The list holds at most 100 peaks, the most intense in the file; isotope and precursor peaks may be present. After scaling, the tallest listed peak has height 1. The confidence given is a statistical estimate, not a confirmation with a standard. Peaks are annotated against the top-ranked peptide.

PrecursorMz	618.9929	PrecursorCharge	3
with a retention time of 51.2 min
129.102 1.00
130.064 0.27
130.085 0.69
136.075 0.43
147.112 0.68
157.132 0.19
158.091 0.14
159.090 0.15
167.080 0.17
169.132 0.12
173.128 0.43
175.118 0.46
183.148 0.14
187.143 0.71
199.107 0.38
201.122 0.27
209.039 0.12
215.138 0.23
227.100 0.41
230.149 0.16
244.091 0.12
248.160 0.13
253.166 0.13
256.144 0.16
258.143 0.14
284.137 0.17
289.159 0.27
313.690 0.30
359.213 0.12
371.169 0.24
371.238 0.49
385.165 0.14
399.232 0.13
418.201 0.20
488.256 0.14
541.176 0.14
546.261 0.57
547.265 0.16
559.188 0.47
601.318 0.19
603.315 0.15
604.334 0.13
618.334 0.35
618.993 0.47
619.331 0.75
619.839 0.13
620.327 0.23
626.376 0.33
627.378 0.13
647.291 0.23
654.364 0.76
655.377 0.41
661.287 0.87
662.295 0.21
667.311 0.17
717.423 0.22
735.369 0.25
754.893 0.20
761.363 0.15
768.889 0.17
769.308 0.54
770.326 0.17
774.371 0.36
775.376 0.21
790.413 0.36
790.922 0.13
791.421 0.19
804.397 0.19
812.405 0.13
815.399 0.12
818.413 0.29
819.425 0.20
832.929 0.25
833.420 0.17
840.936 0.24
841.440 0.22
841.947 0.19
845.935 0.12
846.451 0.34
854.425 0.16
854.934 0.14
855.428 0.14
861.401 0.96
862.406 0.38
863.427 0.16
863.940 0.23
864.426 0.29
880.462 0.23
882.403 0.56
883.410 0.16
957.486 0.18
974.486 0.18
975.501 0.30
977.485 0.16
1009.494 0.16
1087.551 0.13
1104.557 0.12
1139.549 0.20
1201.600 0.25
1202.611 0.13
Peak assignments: y1-H2O 129.10; b5 654.36; p+++ 13C 619.33; a2 187.14; y1-NH3 130.09; y1 147.11; b3 371.24; p+++ 618.99; y7 846.45; a5 626.38; y8 975.50; y10 1201.60; b7 880.46; b2 215.14; y6 717.42; b13++ 804.40; y8-H2O 957.49; b12++ 768.89; b7-NH3 863.43; b8 1009.49; y2-H2O 230.15; imm. W 159.09; y8++ 488.26; y13-NH3++ 812.41; y2 248.16; y10 13C 1202.61; internal EIR 399.23; a5 13C 627.38; y5 604.33; b14-H2O++ 845.94; y6++ 359.21; y9 1104.56
Top candidate: TLRPWPEEEIREATK
Assignment confidence: 0.99
Modified residues: none | Error: -3.6 ppm | Explained intensity: 36% | Bond coverage: 11 of 14 | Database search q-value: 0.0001 | Precursor neutral mass: 1853.957 Da
Looks chimeric with: C[Carbamidomethyl]SSHSPLLISIDQEGGR (3+, m/z 619.30): y1 175.12; y3 289.16; y4 418.20; y5 546.26; b5 559.19; y6 661.29; y7 774.37; y8 861.40; b8 882.40; y9 974.49

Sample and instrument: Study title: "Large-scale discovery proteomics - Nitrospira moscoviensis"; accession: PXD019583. The sample was prepared from Nitrospira moscoviensis. Recorded for this sample: run type: fraction series; strain: M-1; genome: NZ_CP011801.1; material: cells; medium: NOB mineral salts medium with nitrite; setting: membrane bioreactor, steady state; extract: soluble protein fraction, high pH reversed-phase fractionated; fraction: high pH fraction 4. The protein sample was treated with trypsin for digestion. The mass spectrometer used for acquisition was Q Exactive.